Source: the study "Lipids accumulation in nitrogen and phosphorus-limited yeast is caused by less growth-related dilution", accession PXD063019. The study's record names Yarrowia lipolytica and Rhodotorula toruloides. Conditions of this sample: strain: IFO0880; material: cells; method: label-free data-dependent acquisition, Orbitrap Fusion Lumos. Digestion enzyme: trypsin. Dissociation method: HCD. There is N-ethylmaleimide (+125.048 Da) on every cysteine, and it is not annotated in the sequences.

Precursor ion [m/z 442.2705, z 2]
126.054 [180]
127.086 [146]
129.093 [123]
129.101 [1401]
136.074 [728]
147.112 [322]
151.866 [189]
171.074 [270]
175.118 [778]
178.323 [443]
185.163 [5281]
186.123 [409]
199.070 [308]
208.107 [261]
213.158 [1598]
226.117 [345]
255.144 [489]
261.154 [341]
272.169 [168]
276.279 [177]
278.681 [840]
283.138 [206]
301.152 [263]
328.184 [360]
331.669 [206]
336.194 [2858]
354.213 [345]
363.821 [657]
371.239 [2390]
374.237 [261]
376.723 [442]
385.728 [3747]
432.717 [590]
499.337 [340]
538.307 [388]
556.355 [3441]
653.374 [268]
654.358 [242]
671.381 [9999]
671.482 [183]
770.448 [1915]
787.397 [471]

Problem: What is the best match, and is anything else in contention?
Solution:
1. IVDGKPVR 99%

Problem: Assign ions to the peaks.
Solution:
175.118	y1
185.163	a2
186.123	int(GK)
213.158	b2
278.681	y5^2
301.152	int(DGK)
328.184	b3
336.194	y6^2
354.213	y3-17
371.239	y3
376.723	y7-18^2
385.728	y7^2
499.337	y4
556.355	y5
653.374	y6-18
654.358	y6-17
671.381	y6
770.448	y7

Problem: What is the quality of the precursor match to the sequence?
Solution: Theory gives m/z 442.2716; the error is then -2.5 ppm.